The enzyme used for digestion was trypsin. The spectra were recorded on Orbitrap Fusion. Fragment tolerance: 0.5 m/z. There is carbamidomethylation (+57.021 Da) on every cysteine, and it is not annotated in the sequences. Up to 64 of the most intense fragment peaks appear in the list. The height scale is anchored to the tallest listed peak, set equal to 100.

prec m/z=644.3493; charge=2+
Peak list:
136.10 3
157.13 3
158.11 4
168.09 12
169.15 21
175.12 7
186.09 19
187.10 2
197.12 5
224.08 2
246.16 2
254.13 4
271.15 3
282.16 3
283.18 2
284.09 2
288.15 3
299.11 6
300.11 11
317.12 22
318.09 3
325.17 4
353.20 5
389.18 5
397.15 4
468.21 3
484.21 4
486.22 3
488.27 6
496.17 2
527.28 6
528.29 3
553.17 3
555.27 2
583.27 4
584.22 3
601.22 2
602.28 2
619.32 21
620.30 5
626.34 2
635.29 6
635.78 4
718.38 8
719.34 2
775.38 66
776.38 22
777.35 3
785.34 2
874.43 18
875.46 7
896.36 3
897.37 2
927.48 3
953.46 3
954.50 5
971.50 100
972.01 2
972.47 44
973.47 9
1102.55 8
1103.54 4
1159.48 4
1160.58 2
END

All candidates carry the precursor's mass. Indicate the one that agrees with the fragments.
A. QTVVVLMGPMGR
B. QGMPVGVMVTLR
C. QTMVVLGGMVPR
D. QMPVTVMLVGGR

The answer is B. Matched b and y ions stand at 3 for A, 14 for B, 3 for C and 3 for D.

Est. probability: 99%
Fragment matches: [(157.13, "y1-H2O"), (168.09, "b2-H2O"), (169.15, "b2-NH3"), (175.12, "y1"), (186.09, "b2"), (271.15, "y2-NH3"), (288.15, "y2"), (299.11, "b3-H2O"), (300.11, "b3-NH3"), (317.12, "b3"), (389.18, "y3"), (397.15, "b4-NH3"), (486.22, "y9++"), (488.27, "y4"), (496.17, "b5-NH3"), (553.17, "b6-NH3"), (601.22, "y5-H2O"), (602.28, "y5-NH3"), (619.32, "y5"), (620.30, "y5 13C"), (635.29, "precursor-H2O++"), (718.38, "y6"), (719.34, "y6 13C"), (775.38, "y7"), (776.38, "y7 13C"), (874.43, "y8"), (875.46, "y8 13C"), (953.46, "y9-H2O"), (954.50, "y9-NH3"), (971.50, "y9"), (1102.55, "y10"), (1103.54, "y10 13C")]